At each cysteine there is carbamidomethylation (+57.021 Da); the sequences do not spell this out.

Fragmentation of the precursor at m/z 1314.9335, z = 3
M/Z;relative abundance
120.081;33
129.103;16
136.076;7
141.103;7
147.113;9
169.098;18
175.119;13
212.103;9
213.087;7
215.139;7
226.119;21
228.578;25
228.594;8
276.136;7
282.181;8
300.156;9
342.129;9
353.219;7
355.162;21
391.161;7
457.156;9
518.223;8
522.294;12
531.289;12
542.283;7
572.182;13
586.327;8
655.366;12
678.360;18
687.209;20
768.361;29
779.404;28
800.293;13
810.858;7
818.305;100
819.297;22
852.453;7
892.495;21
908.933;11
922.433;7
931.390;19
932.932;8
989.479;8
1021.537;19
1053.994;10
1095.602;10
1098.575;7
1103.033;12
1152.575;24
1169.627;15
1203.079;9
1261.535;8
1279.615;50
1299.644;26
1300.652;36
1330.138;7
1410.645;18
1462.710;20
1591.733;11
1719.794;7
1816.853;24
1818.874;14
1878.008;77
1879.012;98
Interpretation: IFGEFSSSSFGDFQTVFDQPQEYFMELTFNQAAK (0.90)
PTMs: none
Calculated mass: 3941.7771 Da
Intensity explained: 34%
Protein match: DnaJ homolog subfamily A member 3, mitochondrial (DNAJA3, Q96EY1)
Location: 189-222
Precursor neutral mass: 3941.779 Da
Ions assigned: 1300.652 (y11 M+1) | 120.081 (imm. F) | 768.361 (b7) | 779.404 (y7) | 1299.644 (y11) | 1152.575 (y10) | 1816.853 (y15) | 892.495 (y8) | 355.162 (PQE internal) | 1462.710 (y12) | 1021.537 (y9) | 678.360 (y6) | 129.103 (y1-H2O) | 531.289 (y5) | 908.933 (y15++) | 1591.733 (y13) | 147.113 (y1) | 518.223 (PQEY internal) | 1261.535 (b12) | 136.076 (imm. Y) | 1719.794 (y14) | 391.161 (DFQ internal)

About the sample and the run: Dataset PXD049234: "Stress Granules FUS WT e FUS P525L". Sample from Homo sapiens. The sample was digested using trypsin. Acquisition details: instrument Orbitrap Exploris 480, fragmentation HCD.